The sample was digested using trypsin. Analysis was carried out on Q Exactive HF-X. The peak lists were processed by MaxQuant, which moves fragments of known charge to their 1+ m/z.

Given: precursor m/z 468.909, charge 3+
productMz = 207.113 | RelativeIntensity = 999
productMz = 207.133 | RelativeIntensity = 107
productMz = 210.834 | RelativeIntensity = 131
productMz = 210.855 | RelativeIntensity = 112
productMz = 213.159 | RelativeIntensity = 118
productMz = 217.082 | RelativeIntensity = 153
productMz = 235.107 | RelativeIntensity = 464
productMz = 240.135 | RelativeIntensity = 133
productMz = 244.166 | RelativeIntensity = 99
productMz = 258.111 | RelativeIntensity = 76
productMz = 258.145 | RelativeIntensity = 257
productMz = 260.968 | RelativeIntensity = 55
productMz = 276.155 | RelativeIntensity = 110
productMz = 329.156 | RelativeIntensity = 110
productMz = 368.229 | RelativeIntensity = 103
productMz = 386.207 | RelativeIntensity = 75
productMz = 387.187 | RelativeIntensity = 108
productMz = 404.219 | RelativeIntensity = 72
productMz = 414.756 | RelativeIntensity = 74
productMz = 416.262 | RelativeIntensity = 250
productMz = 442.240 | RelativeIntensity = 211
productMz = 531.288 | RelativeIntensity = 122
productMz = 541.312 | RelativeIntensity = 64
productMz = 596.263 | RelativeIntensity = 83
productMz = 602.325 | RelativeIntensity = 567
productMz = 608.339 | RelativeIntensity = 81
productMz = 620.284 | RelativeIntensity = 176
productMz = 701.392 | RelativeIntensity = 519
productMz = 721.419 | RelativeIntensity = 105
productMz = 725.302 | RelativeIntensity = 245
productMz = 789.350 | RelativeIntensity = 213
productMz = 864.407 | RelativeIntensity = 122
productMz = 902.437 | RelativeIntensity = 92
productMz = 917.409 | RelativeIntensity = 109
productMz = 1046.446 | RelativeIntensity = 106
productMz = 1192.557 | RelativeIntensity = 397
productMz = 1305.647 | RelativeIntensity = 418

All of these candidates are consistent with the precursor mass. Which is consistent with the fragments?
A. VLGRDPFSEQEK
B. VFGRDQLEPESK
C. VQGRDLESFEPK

Answer: A
Matched b and y ions: 8 for A, 1 for B and 2 for C.

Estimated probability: 0.99
Peak assignments:
m/z 1305.647: y11+
m/z 1192.557: y10+
m/z 258.145: y2-H2O+
m/z 442.240: LGRD internal
m/z 620.284: y5+
m/z 864.407: y7+
m/z 213.159: b2+
m/z 276.155: y2+
m/z 329.156: GRD internal
m/z 387.187: y3-NH3+
m/z 386.207: y3-H2O+
m/z 404.219: y3+
m/z 541.312: b5+